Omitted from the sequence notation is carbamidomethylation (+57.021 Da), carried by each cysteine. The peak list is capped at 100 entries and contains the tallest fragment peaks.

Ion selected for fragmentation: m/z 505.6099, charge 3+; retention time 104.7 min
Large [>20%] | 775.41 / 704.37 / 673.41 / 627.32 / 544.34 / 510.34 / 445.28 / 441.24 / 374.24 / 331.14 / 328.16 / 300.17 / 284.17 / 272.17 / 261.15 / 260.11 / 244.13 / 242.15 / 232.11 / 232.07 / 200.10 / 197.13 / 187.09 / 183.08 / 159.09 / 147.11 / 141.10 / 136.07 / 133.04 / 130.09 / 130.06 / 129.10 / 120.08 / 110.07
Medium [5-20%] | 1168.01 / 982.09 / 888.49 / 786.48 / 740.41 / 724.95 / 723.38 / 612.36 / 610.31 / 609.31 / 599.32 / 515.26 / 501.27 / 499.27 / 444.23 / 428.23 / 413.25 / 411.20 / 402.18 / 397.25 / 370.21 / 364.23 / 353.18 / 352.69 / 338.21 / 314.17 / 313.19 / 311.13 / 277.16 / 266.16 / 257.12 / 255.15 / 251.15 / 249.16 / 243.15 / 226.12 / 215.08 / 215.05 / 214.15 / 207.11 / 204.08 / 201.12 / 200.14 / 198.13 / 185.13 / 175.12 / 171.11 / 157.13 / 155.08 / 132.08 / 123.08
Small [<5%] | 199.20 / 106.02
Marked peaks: y1 = 147.11; y2 = 261.15; y3 = 374.24; y4 = 445.28; y5 = 544.34; y6 = 704.37; y6++ = 352.69; y7 = 775.41; y8 = 888.49; b2 = 200.10; b3 = 328.16; b4 = 441.24; b5 = 627.32; b6 = 740.41; y1-H2O = 129.10; y1-NH3 = 130.09; y2-H2O = 243.15; y2-NH3 = 244.13; b2-NH3 = 183.08; b3-NH3 = 311.13; b5-H2O = 609.31; b6-NH3 = 723.38; a3 = 300.17; a4 = 413.25; a5 = 599.32; internal LA-CO = 157.13; internal VA = 171.11; internal LA = 185.13; internal AC-CO = 204.08; internal QL-CO = 214.15; internal AC = 232.07; internal CV-CO = 232.11; internal QL = 242.15; internal QQ = 257.12; internal CV = 260.11; internal ACV = 331.14; internal QQL = 370.21; internal ACVA = 402.18; internal QLW = 428.23; Imm-C(cam) = 133.04; Imm-W = 159.09
Rank 1: AQQLWLACVALNK, very strong, 99%
Molecular formula: C68H111N19O18S
Calculated mass: 1513.8075 Da
Mass error: +0.2 ppm
Matched intensity: 65%
Cleavages seen: 11 of 12
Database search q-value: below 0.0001
From protein: MICOS complex subunit MIC60 (MEDL_49631, A0A8S3TUH2)
Location: 510-522
Order not shown by the fragments: A1-Q2

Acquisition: Sample origin: Mytilus edulis. The sample: material: digestive gland mitochondria; extract: phosphoprotein enrichment; treatment: hypoxia-reoxygenation (10 min anoxia, 15 min reoxygenation). Protein digestion was performed with trypsin. Measured on Q Exactive.